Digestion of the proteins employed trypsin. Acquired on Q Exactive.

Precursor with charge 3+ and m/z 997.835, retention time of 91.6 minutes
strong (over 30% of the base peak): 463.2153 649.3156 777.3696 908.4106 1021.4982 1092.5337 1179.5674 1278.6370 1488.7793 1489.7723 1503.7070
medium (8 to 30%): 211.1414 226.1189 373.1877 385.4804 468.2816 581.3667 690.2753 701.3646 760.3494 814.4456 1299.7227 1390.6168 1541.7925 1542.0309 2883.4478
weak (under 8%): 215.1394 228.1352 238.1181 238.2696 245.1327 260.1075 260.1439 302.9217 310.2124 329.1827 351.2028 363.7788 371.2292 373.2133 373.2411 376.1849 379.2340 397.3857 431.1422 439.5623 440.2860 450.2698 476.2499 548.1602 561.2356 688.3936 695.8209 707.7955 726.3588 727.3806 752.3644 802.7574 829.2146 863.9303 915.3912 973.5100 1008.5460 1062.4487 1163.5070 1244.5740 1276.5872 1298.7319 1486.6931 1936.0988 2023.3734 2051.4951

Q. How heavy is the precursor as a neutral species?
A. Multiplying (m/z − 1.00728) by 3 gives a neutral mass of 2990.483 Da.

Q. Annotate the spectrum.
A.
376.1849  y3 +NDK
463.2153  y4 +S
649.3156  y6 +SV
777.3696  y7 +Q
908.4106  y8 +M
1021.4982  y9 +I
1092.5337  y10 +A
1179.5674  y11 +S
1278.6370  y12 +V
1488.7793  y14 +PL
260.1439  b2 +MK
561.2356  b5 +N(deam)GE
690.2753  b6 +E
915.3912  b8 +PQ
1062.4487  b9 +F
1163.5070  b10 +T
1276.5872  b11 +L
1390.6168  b12 +N
695.8209  b12^2
1503.7070  b13 +I
752.3644  b13^2
760.3494  y7-NH3
1486.6931  b13-NH3
215.1394  internal TL
226.1189  internal PQ
228.1352  internal LN
245.1327  internal IM
260.1075  internal MQ
310.2124  internal PLV
329.1827  internal TLN
371.2292  internal LVSA
373.1877  internal PQF
431.1422  internal N(deam)GEE
468.2816  internal PLVSA
476.2499  internal FTLN
581.3667  internal PLVSAI
701.3646  internal PQFTLN
1489.7723  y14 isotope

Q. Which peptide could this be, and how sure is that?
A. {"MKN(deam)GEEPQFTLNIPLVSAIMQSVSNDK": 0.95}

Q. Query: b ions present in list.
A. b2, b5, b6, b8, b9, b10, b11, b12 and b13.

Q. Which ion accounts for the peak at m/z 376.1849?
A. You are looking at y3 at m/z 376.1849, which corresponds to the last 3 residues (NDK), charge 1+.